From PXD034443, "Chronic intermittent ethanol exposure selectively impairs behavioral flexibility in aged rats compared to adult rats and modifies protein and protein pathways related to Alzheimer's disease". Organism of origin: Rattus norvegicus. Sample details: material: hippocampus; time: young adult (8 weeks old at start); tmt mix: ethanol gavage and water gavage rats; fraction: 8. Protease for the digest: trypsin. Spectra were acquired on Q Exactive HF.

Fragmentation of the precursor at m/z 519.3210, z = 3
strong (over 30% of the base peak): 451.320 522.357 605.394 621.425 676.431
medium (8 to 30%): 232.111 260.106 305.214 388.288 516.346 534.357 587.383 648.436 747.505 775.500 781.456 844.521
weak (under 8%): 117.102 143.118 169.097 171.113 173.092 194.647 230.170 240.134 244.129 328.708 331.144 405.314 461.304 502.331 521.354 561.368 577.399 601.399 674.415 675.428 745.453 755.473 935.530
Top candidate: K(tmtpro)TAAVC(cam)VAK(tmtpro) - fairly high, 95%
Formula: C56[13C]14H124N14[15N]4O18S
Error: -0.1 ppm
Intensity explained: 85%
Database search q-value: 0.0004
Fragment assignments: 522.357 = y2, 676.431 = b4, 451.320 = y1, 605.394 = b3, 621.425 = y3, 775.500 = b5, 781.456 = y4, 232.111 = internal VC(cam)-CO, 587.383 = b3-H2O, 516.346 = b2-H2O, 305.214 = intact tag, 260.106 = internal VC(cam), 534.357 = b2, 648.436 = a4, 747.505 = a5, 143.118 = internal AV-CO, 244.129 = internal TAA, 173.092 = internal TA, 405.314 = a1, 331.144 = internal AVC(cam), 171.113 = internal AV, 935.530 = b6, 577.399 = a3